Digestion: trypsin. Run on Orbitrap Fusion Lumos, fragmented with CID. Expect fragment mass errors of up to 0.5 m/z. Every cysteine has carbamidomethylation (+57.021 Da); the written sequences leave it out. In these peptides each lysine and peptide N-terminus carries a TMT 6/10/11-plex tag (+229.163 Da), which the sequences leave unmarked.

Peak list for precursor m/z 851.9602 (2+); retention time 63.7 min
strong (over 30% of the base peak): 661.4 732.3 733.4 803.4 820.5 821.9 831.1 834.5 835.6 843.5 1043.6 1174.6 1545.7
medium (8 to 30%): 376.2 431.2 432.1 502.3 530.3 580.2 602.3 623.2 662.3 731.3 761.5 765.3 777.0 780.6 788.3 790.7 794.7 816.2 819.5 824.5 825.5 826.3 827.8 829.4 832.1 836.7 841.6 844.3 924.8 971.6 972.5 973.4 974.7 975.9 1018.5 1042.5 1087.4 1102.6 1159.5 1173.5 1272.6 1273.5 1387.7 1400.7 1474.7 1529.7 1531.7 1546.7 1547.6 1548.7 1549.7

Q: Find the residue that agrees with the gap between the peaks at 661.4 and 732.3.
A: The match is alanine (A): gap 70.9, residue mass 71.0.

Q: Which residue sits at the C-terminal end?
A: Arginine (R).

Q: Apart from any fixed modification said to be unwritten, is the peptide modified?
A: No, there is none to report.

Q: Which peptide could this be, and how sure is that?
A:
1) SNVMALQQGIQER (confidence 0.99)

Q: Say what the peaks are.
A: 431.2: b2, 502.3: a3, 530.3: b3, 602.3: y5, 661.4: b4, 732.3: b5, 971.6: y8, 973.4: b7, 1042.5: y9, 1173.5: y10, 1272.6: y11, 1273.5: y11 13C

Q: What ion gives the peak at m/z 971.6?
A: The ion y8 accounts for m/z 971.6: the last 8 residues (LQQGIQER), charge 1+.

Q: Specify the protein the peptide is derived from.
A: Centrosomal protein of 290 kDa (CEP290, O15078), residues 348 to 360.

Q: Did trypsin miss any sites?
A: None were missed.

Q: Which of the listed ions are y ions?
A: y5, y8, y9, y10 and y11.